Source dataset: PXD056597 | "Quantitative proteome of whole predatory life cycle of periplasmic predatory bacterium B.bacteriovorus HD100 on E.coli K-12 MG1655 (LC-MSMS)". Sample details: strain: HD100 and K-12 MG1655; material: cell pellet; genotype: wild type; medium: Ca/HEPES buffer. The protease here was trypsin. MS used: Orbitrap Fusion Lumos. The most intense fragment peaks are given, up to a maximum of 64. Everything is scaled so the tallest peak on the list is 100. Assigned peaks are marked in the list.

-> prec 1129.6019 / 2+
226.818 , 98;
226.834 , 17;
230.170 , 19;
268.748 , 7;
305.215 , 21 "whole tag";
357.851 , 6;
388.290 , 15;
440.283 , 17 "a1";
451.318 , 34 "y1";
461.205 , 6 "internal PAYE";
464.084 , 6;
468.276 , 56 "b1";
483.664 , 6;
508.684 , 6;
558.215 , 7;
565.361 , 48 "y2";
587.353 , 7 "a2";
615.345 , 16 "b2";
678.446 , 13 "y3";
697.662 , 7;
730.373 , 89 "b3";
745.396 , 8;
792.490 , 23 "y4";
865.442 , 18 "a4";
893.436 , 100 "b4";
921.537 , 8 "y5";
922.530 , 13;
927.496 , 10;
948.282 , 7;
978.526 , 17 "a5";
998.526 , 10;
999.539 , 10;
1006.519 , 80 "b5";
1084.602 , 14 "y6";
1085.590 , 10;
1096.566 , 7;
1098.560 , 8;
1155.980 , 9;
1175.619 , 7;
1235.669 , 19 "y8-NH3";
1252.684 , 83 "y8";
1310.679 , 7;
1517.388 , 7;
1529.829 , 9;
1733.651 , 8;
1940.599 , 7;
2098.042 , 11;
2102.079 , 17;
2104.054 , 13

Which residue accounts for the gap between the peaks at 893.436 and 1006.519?
Gap: 113.083 | Match: leucine or isoleucine (L/I) | Residue mass: 113.084

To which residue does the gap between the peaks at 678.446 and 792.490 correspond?
The two peaks differ by 114.044; this matches asparagine (N), residue mass 114.043.

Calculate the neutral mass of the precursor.
That works out to 2257.189 Da: (m/z − 1.00728) × 2.

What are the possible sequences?
[TMTpro]-YFDYIPAYENLNK[TMTpro]
Confidence: firm
Alternatives: n/a

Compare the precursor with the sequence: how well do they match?
From the calculated m/z, 1129.6031, an error of -1.0 ppm follows.

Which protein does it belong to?
Cytochrome c oxidase subunit 1 (ctaD, Q6MR14), residues 456 to 468.